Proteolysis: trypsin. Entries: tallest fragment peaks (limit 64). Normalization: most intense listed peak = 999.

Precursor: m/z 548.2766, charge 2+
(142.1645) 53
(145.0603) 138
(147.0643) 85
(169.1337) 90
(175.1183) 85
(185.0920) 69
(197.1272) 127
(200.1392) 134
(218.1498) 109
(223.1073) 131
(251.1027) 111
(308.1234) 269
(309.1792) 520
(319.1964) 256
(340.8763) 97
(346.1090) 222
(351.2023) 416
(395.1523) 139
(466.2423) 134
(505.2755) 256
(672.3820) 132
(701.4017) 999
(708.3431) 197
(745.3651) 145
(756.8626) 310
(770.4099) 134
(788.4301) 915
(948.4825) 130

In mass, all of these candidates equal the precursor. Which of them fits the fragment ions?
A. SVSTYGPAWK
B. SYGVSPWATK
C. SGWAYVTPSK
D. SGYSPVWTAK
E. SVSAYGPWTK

Answer: D

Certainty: 0.99
What each peak is: 701.4017 (y(6)); 788.4301 (y(7)); 351.2023 (y(6)++); 308.1234 (b(3)); 505.2755 (y(4)); 319.1964 (y(3)); 395.1523 (b(4)); 145.0603 (b(2)); 200.1392 (y(2)-H2O); 770.4099 (y(7)-H2O); 223.1073 (int. YS-CO); 197.1272 (int. PV); 251.1027 (int. YS); 218.1498 (y(2)); 169.1337 (int. PV-CO); 185.0920 (int. SP)